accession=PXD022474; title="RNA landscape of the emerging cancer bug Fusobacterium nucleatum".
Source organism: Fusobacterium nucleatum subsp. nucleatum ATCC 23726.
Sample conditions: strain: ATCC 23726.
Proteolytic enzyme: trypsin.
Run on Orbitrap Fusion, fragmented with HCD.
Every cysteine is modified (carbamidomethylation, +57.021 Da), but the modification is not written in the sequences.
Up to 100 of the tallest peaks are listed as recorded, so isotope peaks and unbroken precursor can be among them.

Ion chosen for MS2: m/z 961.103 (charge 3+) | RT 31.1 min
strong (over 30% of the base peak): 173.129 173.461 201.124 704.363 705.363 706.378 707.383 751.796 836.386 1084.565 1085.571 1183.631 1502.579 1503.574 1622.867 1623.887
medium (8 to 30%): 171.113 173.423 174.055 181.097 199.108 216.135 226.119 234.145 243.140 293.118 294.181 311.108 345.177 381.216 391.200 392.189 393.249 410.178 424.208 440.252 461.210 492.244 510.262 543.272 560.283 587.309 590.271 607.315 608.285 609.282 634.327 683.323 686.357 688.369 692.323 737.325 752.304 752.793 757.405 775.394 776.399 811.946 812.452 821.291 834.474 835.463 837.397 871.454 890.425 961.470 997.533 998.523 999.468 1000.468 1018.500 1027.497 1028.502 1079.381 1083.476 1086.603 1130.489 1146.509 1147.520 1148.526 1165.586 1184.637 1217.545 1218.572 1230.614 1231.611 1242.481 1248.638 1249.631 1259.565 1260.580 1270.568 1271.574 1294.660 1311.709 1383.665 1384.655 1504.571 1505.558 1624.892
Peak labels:
b2-NH3: 199.108
b2: 216.135
b3: 345.177
b4-H2O: 440.252
b5: 587.309
y11++: 751.796
y11++ M+1: 752.304
b7: 757.405
b8: 871.454
b9: 1018.500
b10: 1165.586
b11-H2O: 1248.638
b11-H2O M+1: 1249.631
y11: 1502.579
y11 M+1: 1503.574
y11 M+2: 1504.571
Candidate peptides: {"SKELELGNFFTIPCDCCKEEYNK": "90%"}
Calculated monoisotopic mass: 2880.2769 Da
Share of listed intensity explained: 17%
Cleavages seen: 8 of 22
Source protein: Ribosome biogenesis GTPase YqeH (yqeH, D5RCM8)
Precursor neutral mass: 2880.287 Da
Likely also present: DSNKYEVYM[Oxidation]LPTLQVSYKPTDFVK, 3+, precursor 961.15. Ions: y3 393.249, y6 706.378, y7 834.474, b7 836.386, y8 997.533, y9 1084.565, y10 1183.631, b10 1259.565